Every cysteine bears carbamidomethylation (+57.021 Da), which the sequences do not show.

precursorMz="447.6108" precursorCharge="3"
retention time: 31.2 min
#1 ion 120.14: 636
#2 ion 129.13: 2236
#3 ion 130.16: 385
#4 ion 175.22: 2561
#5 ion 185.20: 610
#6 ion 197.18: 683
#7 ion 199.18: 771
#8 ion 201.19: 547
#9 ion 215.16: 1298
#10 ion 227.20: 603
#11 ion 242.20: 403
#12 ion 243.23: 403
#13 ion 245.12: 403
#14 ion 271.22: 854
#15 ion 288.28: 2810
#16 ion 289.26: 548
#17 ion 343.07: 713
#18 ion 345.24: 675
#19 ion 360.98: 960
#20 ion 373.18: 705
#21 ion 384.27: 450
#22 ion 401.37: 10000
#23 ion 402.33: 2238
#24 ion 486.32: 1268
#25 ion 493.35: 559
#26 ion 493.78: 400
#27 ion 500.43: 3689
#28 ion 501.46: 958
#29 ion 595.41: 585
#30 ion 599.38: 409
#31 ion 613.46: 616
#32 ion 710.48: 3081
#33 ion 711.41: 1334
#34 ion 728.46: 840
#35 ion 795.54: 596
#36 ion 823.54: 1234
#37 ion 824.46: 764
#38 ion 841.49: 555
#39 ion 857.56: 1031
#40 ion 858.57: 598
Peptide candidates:
  ELLKEDLVIIR: near certain, 98%
Modifications: none
Molecular formula: C61H109N15O18
Explained intensity: 72%
Backbone bonds with an ion: 7 of 10
Protein match: Oxidoreductase FAD/NAD(P)-binding domain protein (Nmar_0267, A9A335)
Protein positions: 13-23
Order not shown by the fragments: E1-L2, E5-L7
Interpreted peaks:
175.22	y1
201.19	y3++
215.16	a2
243.23	b2
271.22	y2-NH3
288.28	y2
401.37	y3
402.33	y3 M+1
493.35	y8++
500.43	y4
501.46	y4 M+1
595.41	b5-H2O
710.48	b6-H2O
711.41	b6-H2O M+1
728.46	b6 or y6
823.54	b7-H2O
824.46	b7-H2O M+1
841.49	b7
857.56	y7
858.57	y7 M+1

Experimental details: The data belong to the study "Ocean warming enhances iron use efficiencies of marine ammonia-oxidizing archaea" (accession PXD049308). Organism: Nitrosopumilus maritimus SCM1. The sample: strain: SCM1; material: whole cells; medium: trace metal clean medium with 1 mM ammonia. Digestion enzyme: trypsin. Spectra were acquired on Orbitrap Fusion. Fragment masses are of low resolution, good to about 0.5 m/z.